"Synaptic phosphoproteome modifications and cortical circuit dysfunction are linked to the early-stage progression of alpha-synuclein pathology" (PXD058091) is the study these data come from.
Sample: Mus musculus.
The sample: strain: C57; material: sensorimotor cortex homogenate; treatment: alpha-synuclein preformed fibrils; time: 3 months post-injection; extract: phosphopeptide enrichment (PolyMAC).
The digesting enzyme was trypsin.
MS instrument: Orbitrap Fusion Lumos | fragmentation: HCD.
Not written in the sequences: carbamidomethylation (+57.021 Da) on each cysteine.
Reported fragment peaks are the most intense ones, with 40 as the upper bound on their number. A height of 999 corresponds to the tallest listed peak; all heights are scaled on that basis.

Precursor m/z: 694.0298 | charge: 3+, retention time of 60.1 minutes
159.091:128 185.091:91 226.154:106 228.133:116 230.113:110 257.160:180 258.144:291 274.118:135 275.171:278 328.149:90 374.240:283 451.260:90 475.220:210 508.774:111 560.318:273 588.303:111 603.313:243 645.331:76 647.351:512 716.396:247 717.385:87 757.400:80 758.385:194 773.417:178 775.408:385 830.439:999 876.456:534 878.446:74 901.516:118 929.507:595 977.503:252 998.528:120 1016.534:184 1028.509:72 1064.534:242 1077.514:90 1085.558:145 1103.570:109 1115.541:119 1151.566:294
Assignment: KPTEFIGGVSSTTQSWVQK
Certainty: near certain, 99%
Modified residues: none
Molecular formula: C93H146N24O30
Calculated monoisotopic mass: 2079.0637 Da
Error: +1.9 ppm
Intensity explained: 93%
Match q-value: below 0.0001
Organism: Mus musculus
Residues the ladder does not order: K1-P2, T3-F5, Q18-K19
Fragment annotation: b8 (830.44), b9 (929.51), y7 (876.46), y5 (647.35), y6 (775.41), y10 (1151.57), y2-NH3 (258.14), y3 (374.24), y2 (275.17), y4 (560.32), y8 (977.50), b6 (716.40), b5 (603.31), y9 (1064.53), PTEF internal (475.22), y6-NH3 (758.39), b10 (1016.53), y2-H2O (257.16), b7 (773.42), b11-H2O (1085.56), SW internal (274.12), imm W (159.09), b10-H2O (998.53), a9 (901.52), VQ internal (228.13), PTEFI internal (588.30), b10 2+ (508.77), TQ internal (230.11), b11 (1103.57), b2 (226.15), PTE internal (328.15), y6-H2O (757.40), y12-H2O 2+ (645.33)